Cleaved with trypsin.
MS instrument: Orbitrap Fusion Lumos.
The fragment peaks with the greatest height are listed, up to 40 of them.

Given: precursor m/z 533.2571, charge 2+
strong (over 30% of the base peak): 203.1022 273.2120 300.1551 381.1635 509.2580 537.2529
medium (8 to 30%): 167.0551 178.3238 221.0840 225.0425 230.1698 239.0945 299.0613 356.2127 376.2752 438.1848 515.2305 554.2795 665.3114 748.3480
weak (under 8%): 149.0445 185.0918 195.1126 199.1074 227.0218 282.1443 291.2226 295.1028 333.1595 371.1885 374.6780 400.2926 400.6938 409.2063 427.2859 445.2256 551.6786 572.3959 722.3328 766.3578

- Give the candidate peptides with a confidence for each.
  (tmt)-C(triox)GVQTPPS
How sure: 0.90
Competing matches: nothing close

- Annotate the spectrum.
  203.10 [y2] | 300.16 [y3] | 381.16 [b1] | 438.18 [b2] | 537.25 [b3] | 665.31 [b4] | 766.36 [b5] | 185.09 [y2-H2O] | 282.14 [y3-H2O] | 748.35 [b5-H2O] | 509.26 [a3] | 195.11 [internal PP] | 199.11 [internal TP] | 230.17 [cleaved tag]